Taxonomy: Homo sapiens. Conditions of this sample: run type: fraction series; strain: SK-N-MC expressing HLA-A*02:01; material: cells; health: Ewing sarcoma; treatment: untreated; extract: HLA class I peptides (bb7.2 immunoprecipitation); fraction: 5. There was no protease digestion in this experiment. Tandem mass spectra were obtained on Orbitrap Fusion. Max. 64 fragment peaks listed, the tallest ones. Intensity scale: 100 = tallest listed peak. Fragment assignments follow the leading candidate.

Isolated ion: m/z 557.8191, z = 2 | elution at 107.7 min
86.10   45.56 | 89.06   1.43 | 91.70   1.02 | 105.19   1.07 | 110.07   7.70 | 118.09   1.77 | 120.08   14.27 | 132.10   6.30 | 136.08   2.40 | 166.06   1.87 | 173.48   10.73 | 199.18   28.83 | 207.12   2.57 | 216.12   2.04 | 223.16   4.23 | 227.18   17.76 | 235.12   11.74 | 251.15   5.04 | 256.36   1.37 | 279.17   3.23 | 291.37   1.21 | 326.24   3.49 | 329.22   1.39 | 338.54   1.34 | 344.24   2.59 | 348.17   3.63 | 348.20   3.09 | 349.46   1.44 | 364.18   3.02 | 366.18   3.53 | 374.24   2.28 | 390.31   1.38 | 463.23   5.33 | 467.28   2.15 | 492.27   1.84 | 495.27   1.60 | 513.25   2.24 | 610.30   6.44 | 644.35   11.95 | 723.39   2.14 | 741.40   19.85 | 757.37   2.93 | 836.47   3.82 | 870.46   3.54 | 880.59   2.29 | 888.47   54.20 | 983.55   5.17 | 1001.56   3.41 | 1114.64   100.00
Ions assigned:
132.10: y1
279.17: y2
644.35: y5
741.40: y6
888.47: y7
1001.56: y8
227.18: b2
374.24: b3
836.47: b7
983.55: b8
492.27: b8++
723.39: y6-H2O
870.46: y7-H2O
199.18: a2
1114.64: precursor
207.12: int. PH-CO
223.16: int. HL-CO
235.12: int. PH
251.15: int. HL
348.20: int. PHL
366.18: int. HLD
463.23: int. PHLD
495.27: int. LFPH
513.25: int. HLDF
610.30: int. PHLDF
86.10: immonium L/I
110.07: immonium H
120.08: immonium F
ID: LLFPHLDFI [0.99]
Modifications: none
Chemical formula: C57H83N11O12
Backbone bonds with an ion: 6 of 8
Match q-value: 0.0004
Measured neutral mass: 1113.624 Da
Order not shown by the fragments: H5-D7